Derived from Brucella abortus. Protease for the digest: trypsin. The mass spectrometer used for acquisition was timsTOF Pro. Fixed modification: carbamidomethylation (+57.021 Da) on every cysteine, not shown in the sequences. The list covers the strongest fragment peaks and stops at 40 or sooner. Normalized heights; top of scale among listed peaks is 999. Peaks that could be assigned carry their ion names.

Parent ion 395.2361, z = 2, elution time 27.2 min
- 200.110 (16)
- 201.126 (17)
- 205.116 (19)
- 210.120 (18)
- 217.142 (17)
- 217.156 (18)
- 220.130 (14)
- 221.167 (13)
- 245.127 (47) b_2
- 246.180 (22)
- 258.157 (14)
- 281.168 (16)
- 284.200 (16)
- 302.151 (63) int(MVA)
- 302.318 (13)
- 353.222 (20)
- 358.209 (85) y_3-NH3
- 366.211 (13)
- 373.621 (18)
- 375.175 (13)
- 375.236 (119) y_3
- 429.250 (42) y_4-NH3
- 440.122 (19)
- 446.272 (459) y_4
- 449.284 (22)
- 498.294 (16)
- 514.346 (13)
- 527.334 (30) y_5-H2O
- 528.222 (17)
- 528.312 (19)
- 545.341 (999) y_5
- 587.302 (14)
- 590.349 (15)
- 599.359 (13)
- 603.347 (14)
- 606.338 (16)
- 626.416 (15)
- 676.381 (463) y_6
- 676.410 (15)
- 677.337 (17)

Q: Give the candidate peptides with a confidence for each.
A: LMVALSR (99%)

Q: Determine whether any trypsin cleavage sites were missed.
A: The peptide contains none.